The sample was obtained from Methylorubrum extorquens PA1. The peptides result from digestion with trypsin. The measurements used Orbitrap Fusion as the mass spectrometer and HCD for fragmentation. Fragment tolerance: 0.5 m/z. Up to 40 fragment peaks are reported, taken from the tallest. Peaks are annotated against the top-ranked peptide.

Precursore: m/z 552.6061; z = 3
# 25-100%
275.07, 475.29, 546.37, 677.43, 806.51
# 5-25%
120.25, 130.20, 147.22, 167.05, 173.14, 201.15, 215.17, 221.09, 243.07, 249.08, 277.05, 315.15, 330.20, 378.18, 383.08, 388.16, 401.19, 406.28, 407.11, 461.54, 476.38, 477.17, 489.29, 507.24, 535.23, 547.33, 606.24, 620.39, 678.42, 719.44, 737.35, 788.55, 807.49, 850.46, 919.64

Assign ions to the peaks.
F immonium (120.25), y1-NH3 (130.20), y1 (147.22), a2 (173.14), b2 (201.15), y3 (275.07), b3-H2O or y7-H2O(2+) (330.20), y4 (388.16), y5 (475.29), y5 13C (476.38), y6 (546.37), y6 13C (547.33), b5 (606.24), y7 (677.43), y7 13C (678.42), b6-H2O or y13-H2O(2+) (719.44), b6 (737.35), y8 (806.51), y8 13C (807.49), b7 (850.46), y9 (919.64)

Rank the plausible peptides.
1. VTFEEMLEMASLGAK, 0.99

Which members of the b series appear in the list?
b2, b5, b6 and b7.

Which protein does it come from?
Aspartokinase (ask, A0A2N9AWV4), residues 196 to 210; it is shared, with other genes numbering 2.